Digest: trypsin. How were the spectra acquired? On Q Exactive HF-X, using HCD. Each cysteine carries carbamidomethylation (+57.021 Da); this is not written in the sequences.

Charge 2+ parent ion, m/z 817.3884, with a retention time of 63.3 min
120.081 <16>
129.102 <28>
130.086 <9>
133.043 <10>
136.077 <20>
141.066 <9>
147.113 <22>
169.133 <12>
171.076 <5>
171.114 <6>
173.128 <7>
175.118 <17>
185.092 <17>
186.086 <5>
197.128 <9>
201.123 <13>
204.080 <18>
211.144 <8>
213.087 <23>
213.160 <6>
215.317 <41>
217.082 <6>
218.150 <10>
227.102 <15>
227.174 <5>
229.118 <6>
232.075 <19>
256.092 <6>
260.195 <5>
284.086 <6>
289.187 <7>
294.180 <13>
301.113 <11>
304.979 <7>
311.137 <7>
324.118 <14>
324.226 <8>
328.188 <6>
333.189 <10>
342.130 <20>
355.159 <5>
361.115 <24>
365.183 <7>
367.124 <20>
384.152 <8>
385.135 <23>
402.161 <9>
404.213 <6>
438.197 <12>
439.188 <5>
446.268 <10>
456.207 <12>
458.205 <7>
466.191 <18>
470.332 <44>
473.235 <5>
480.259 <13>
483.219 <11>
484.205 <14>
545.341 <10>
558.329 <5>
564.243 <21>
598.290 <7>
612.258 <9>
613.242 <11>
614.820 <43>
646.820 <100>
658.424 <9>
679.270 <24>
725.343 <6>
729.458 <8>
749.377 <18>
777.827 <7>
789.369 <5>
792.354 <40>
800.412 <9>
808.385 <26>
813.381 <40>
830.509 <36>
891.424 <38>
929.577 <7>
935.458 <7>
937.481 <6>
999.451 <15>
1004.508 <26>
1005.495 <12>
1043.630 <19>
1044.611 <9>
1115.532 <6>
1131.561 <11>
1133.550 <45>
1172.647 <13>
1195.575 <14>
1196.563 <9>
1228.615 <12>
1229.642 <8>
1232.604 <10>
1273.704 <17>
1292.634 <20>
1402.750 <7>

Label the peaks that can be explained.
147.113 y1 | 218.150 y2 | 289.187 y3 | 404.213 y4 | 564.243 y5 | 679.270 y6 | 792.354 y7 | 891.424 y8 | 1004.508 y9 | 1133.550 y10 | 186.086 b2 | 301.113 b3 | 402.161 b4 | 129.102 y1-18 | 130.086 y1-17 | 201.123 y2-17 | 1115.532 y10-18 | 284.086 b3-17 | 384.152 b4-18 | 385.135 b4-17 | 483.219 b5-18 | 484.205 b5-17 | 612.258 b6-18 | 613.242 b6-17 | 725.343 b7-18 | 808.385 prec-18^2 | 328.188 int VLD | 133.043 immonium C(cam)

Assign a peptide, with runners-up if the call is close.
QGDTVELVLDCDAAK, confident

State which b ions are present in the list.
b2, b3 and b4.

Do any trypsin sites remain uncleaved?
None were missed.

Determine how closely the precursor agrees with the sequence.
The theoretical m/z is 817.3905, which gives an error of -2.6 ppm.

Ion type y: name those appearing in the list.
y1, y2, y3, y4, y5, y6, y7, y8, y9 and y10.